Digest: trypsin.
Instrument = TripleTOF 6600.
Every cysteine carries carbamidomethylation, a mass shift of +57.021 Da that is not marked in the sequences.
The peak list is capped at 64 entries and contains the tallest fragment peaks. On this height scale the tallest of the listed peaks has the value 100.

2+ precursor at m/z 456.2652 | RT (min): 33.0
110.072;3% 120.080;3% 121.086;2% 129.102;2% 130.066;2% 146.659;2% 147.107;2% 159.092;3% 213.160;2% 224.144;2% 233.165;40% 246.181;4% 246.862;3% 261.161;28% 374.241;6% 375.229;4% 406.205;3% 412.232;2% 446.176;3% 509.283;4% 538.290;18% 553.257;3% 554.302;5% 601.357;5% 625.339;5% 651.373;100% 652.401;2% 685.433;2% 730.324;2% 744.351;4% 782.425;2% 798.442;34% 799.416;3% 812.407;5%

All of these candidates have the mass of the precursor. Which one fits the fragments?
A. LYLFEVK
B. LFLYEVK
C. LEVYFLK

Result: B, LFLYEVK. Matching the b and y ions to the spectrum gives 3 for A, 7 for B and 1 for C.

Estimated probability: 99%
Ion assignments:
| m/z | ion |
|---|---|
| 120.080 | imm(F) |
| 129.102 | y1-H2O |
| 233.165 | a2 |
| 246.181 | y2 |
| 261.161 | b2 |
| 374.241 | b3 |
| 375.229 | y3 |
| 538.290 | y4 |
| 651.373 | y5 |
| 798.442 | y6 |